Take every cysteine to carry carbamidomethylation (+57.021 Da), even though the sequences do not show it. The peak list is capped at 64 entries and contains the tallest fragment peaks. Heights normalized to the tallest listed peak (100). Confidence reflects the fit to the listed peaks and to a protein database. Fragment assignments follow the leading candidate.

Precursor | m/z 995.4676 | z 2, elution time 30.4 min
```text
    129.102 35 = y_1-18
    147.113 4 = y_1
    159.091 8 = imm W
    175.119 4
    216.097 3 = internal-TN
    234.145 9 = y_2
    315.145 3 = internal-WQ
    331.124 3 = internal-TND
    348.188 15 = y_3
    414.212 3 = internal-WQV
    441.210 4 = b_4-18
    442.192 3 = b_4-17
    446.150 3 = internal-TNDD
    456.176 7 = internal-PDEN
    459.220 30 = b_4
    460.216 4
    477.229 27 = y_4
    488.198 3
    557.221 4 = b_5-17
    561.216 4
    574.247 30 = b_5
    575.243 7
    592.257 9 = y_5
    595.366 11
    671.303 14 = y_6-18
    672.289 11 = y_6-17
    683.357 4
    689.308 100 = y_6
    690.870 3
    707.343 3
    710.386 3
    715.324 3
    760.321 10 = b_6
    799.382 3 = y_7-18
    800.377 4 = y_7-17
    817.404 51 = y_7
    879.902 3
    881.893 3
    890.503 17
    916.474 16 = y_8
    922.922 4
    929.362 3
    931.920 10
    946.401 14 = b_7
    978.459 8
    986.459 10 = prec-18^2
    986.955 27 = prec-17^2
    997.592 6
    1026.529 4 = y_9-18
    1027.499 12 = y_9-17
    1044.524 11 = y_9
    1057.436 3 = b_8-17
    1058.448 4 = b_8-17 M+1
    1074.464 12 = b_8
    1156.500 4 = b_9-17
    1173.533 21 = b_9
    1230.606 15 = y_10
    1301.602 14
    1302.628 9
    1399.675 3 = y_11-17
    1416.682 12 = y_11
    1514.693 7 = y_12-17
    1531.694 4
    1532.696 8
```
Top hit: KTNDDWWQVKPDENSK [99%]
Modifications: none; Monoisotopic mass: 1988.9228 Da; Precursor mass error: -1.1 ppm; Matched intensity: 80%; Cleavages seen: 12 of 15; Protein match: Rho GTPase-activating protein 12 (ARHGAP12, Q8IWW6); Position in protein: 45-60; Observed mass: 1988.921 Da; Residues whose order the peaks leave open: K1-D4

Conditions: Sample from Homo sapiens. Fragmentation was carried out by HCD.